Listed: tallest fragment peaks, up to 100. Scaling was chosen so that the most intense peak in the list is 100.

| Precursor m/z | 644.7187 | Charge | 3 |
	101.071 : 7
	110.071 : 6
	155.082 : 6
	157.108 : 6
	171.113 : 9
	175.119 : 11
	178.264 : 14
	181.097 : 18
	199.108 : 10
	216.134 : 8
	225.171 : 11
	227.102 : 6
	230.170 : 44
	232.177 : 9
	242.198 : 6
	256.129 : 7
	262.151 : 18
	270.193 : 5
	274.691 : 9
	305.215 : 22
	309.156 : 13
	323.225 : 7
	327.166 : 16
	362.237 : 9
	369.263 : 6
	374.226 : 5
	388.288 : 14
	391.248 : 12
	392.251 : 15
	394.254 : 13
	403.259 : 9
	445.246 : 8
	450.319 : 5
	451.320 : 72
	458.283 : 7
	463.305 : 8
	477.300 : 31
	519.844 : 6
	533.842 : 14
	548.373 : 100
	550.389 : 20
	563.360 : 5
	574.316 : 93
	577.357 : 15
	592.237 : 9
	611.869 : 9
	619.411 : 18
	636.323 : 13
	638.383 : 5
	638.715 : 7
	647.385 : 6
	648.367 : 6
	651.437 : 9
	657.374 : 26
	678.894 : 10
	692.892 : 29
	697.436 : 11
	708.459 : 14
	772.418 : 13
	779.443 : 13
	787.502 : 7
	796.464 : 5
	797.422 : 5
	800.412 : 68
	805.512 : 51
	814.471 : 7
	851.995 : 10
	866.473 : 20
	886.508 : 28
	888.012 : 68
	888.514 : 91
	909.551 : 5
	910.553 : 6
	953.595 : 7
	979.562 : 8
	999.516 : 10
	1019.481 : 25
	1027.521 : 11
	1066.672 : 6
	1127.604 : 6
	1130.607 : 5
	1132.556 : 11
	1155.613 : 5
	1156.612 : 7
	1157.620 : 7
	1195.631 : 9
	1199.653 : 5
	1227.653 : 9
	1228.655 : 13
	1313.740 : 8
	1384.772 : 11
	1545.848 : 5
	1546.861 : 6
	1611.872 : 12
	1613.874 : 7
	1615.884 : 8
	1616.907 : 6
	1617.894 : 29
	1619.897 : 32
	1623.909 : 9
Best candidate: [+304.2071]-K[+304.2071]SELSC[+57.0215]APK[+304.2071] [99%]
PTMs: a TMTpro tag on the N-terminus, a TMTpro tag on K1, carbamidomethylation on C6 and a TMTpro tag on K9 | Molecular formula: C66[13C]21H149N15[15N]6O24S | Precursor error: +0.6 ppm | Bond coverage: 7 of 8 | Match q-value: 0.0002 | Organism: Mus musculus | Order taken from the database: S2-E3
Fragment ions:
274.691  y2 2+
305.215  whole tag
369.263  b1 2+
451.320  y1
477.300  b3 2+
533.842  b4 2+
548.373  y2
577.357  b5 2+
619.411  y3
638.715  precursor-H2O 3+
648.367  b6-H2O 2+
657.374  b6 2+
692.892  b7 2+
779.443  y4
866.473  y5
953.595  b3
979.562  y6
1066.672  b4
1195.631  y8
1313.740  b6
1384.772  b7

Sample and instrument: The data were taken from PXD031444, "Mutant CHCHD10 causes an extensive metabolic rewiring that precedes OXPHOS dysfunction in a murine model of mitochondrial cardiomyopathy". Species of origin: Mus musculus. The sample was digested using trypsin. The measurements used Orbitrap Fusion Lumos as the mass spectrometer and HCD for fragmentation.